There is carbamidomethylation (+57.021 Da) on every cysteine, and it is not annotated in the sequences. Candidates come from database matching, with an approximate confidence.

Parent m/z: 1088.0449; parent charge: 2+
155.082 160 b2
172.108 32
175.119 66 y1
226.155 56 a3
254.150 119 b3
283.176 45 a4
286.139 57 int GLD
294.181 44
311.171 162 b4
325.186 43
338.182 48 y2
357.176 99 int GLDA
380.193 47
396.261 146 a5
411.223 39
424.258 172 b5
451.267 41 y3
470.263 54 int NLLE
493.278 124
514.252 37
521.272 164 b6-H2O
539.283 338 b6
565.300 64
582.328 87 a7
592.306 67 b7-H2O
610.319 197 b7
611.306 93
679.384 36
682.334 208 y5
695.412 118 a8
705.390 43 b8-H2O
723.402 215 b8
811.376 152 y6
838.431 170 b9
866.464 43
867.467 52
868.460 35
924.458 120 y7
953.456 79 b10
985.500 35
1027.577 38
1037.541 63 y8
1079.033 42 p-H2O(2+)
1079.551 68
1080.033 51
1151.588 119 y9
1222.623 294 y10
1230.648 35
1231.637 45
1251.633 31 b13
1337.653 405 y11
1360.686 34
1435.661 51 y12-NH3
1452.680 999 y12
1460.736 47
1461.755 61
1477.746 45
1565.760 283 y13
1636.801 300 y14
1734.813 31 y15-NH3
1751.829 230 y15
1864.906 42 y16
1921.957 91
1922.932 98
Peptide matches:
1) PGVGLDAIN(+0.98)DANLLEACIYR (high, 99%)
Precursor mass error: +3.4 ppm | Matched intensity: 82% | Backbone bonds with an ion: 17 of 19 | Source protein: Farnesyl pyrophosphate synthase (FDPS, P14324) | Position in protein: 188-207 | Precursor neutral mass: 2174.075 Da | Order not fixed by the main ion series: P1-G2, A16-C17

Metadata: organism=Homo sapiens. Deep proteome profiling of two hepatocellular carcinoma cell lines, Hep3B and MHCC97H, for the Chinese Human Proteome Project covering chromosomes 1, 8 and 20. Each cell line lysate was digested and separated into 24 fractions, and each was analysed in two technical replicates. Recorded for this sample: run type: fraction series; strain: Hep3B; material: cells; health: hepatocellular carcinoma; method: Q Exactive, data-dependent LC-MS/MS; fraction: fraction 6. The experiment used HCD for fragmentation.